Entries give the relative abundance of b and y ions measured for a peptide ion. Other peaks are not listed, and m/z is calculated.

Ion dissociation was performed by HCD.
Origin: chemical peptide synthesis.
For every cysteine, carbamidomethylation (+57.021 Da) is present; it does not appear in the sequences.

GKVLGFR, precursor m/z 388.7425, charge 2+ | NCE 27
(175.119, 60) [y1]
(186.124, 440) [b2]
(285.192, 180) [b3]
(322.187, 10) [y2]
(360.232, 40) [y6^2]
(379.209, 300) [y3]
(398.276, 40) [b4]
(492.293, 760) [y4]
(591.361, 1000) [y5]

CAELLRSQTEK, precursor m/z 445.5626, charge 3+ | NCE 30
(147.113, 290) [y1]
(232.075, 210) [b2]
(276.155, 70) [y2]
(361.118, 130) [b3]
(372.197, 10) [b6^2]
(374.701, 130) [y6^2]
(377.203, 70) [y3]
(431.243, 340) [y7^2]
(487.785, 550) [y8^2]
(530.266, 20) [b9^2]
(552.306, 1000) [y9^2]
(587.825, 800) [y10^2]
(592.294, 80) [y5]
(748.395, 50) [y6]
(861.479, 60) [y7]
(958.477, 50) [b8]
(974.563, 30) [y8]

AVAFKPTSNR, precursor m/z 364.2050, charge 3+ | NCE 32
(171.113, 90) [b2]
(175.119, 50) [y1]
(287.651, 40) [y5^2]
(351.698, 70) [y6^2]
(376.194, 20) [y3]
(460.751, 30) [y8^2]
(477.242, 50) [y4]
(574.294, 1000) [y5]
(702.389, 100) [y6]
(849.458, 10) [y7]

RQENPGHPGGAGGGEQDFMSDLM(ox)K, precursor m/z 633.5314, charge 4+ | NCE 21
(147.113, 60) [y1]
(294.148, 40) [y2]
(370.669, 50) [y6^2]
(405.859, 20) [b13^3]
(407.232, 40) [y3]
(410.196, 30) [b7^2]
(424.866, 30) [b14^3]
(444.204, 120) [y7^2]
(467.880, 180) [b15^3]
(501.717, 30) [y8^2]
(510.566, 70) [b16^3]
(522.259, 110) [y4]
(528.253, 30) [b4]
(548.909, 340) [b17^3]
(551.263, 90) [b11^2]
(565.746, 100) [y9^2]
(579.774, 130) [b12^2]
(597.931, 80) [b18^3]
(608.284, 300) [b13^2]
(609.291, 640) [y5]
(625.305, 70) [b5]
(636.795, 510) [b14^2]
(641.611, 20) [b19^3]
(670.622, 20) [b20^3]
(701.316, 760) [b15^2]
(708.964, 10) [b21^3]
(740.332, 570) [y6]
(746.659, 10) [b22^3]
(765.346, 170) [b16^2]
(819.386, 60) [b7]
(822.859, 1000) [b17^2]
(887.400, 200) [y7]
(896.393, 250) [b18^2]
(961.914, 10) [b19^2]
(1002.427, 190) [y8]
(1062.943, 20) [b21^2]
(1130.486, 20) [y9]

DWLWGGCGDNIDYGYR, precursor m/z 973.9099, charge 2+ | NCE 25
(175.119, 60) [y1]
(302.114, 680) [b2]
(338.182, 30) [y2]
(395.204, 200) [y3]
(415.198, 580) [b3]
(558.267, 200) [y4]
(601.277, 110) [b4]
(645.264, 30) [y11^2]
(658.298, 90) [b5]
(673.294, 210) [y5]
(673.775, 40) [y12^2]
(766.815, 570) [y13^2]
(786.378, 40) [y6]
(823.357, 340) [y14^2]
(900.421, 90) [y7]
(916.396, 30) [y15^2]
(1015.448, 40) [y8]
(1072.469, 210) [y9]
(1232.500, 150) [y10]
(1274.526, 50) [b11]
(1289.521, 240) [y11]
(1346.543, 1000) [y12]
(1532.622, 400) [y13]
(1552.616, 20) [b13]
(1645.706, 50) [y14]

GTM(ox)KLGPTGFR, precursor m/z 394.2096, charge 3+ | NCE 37
(159.076, 220) [b2]
(175.119, 590) [y1]
(289.158, 130) [y5^2]
(306.112, 20) [b3]
(322.187, 150) [y2]
(379.209, 860) [y3]
(438.259, 80) [y8^2]
(480.257, 1000) [y4]
(511.776, 10) [y9^2]
(547.291, 40) [b5]
(577.309, 390) [y5]
(604.312, 60) [b6]
(634.331, 980) [y6]
(747.415, 590) [y7]
(875.510, 50) [y8]

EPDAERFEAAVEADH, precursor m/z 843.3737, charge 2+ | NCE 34
(156.077, 1000) [y1]
(271.104, 380) [y2]
(342.141, 200) [y3]
(471.183, 110) [y4]
(523.233, 10) [b9^2]
(558.751, 20) [b10^2]
(570.252, 50) [y5]
(572.773, 10) [y10^2]
(608.286, 10) [b11^2]
(641.289, 30) [y6]
(672.807, 70) [b12^2]
(698.310, 30) [b6]
(712.326, 30) [y7]
(730.326, 10) [y13^2]
(778.852, 80) [y14^2]
(841.369, 10) [y8]
(845.379, 20) [b7]
(974.421, 50) [b8]
(988.437, 20) [y9]
(1045.458, 30) [b9]
(1116.496, 90) [b10]
(1215.564, 90) [b11]
(1344.607, 120) [b12]
(1415.644, 40) [b13]
(1459.645, 20) [y13]
(1530.671, 210) [b14]

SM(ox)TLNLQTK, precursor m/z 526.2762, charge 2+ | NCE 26
(147.113, 50) [y1]
(235.075, 370) [b2]
(248.160, 130) [y2]
(336.122, 140) [b3]
(376.219, 80) [y3]
(449.206, 20) [b4]
(482.760, 50) [y8^2]
(489.303, 80) [y4]
(563.249, 20) [b5]
(603.346, 280) [y5]
(676.333, 30) [b6]
(716.430, 270) [y6]
(817.478, 1000) [y7]

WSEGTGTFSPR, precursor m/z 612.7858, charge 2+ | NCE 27
(175.119, 30) [y1]
(272.172, 180) [y2]
(274.119, 290) [b2]
(359.204, 240) [y3]
(403.161, 50) [b3]
(460.183, 20) [b4]
(476.230, 20) [y9^2]
(506.272, 240) [y4]
(561.230, 10) [b5]
(607.320, 170) [y5]
(664.341, 670) [y6]
(765.389, 240) [y7]
(822.410, 770) [y8]
(951.453, 1000) [y9]
(1038.485, 800) [y10]

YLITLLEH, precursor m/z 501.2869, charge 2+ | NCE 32
(156.077, 1000) [y1]
(277.155, 900) [b2]
(285.119, 680) [y2]
(398.203, 460) [y3]
(511.287, 270) [y4]
(612.335, 840) [y5]
(725.419, 990) [y6]
(838.503, 190) [y7]

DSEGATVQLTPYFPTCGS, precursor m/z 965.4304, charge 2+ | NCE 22
(323.102, 110) [y3]
(424.150, 30) [y4]
(460.167, 50) [b5]
(521.202, 870) [y5]
(561.215, 50) [b6]
(660.284, 110) [b7]
(668.271, 250) [y6]
(788.342, 70) [b8]
(831.334, 30) [y7]
(901.426, 240) [b9]
(928.387, 1000) [y8]
(1002.474, 360) [b10]
(1029.435, 350) [y9]
(1142.519, 60) [y10]
(1262.590, 40) [b12]
(1270.577, 120) [y11]
(1409.658, 100) [b13]

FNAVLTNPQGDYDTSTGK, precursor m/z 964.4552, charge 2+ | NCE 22
(147.113, 10) [y1]
(204.134, 50) [y2]
(262.119, 60) [b2]
(305.182, 40) [y3]
(333.156, 230) [b3]
(392.214, 60) [y4]
(432.224, 250) [b4]
(493.262, 50) [y5]
(545.308, 170) [b5]
(584.759, 20) [y11^2]
(608.289, 50) [y6]
(646.356, 120) [b6]
(748.847, 70) [y14^2]
(760.399, 210) [b7]
(771.352, 50) [y7]
(798.381, 90) [y15^2]
(833.900, 70) [y16^2]
(857.452, 10) [b8]
(886.379, 30) [y8]
(890.921, 10) [y17^2]
(943.400, 130) [y9]
(985.510, 40) [b9]
(1071.459, 40) [y10]
(1157.559, 20) [b11]
(1168.512, 1000) [y11]
(1282.555, 330) [y12]
(1320.622, 10) [b12]
(1383.602, 400) [y13]
(1435.649, 10) [b13]
(1496.686, 310) [y14]
(1536.697, 20) [b14]
(1595.755, 40) [y15]
(1666.792, 10) [y16]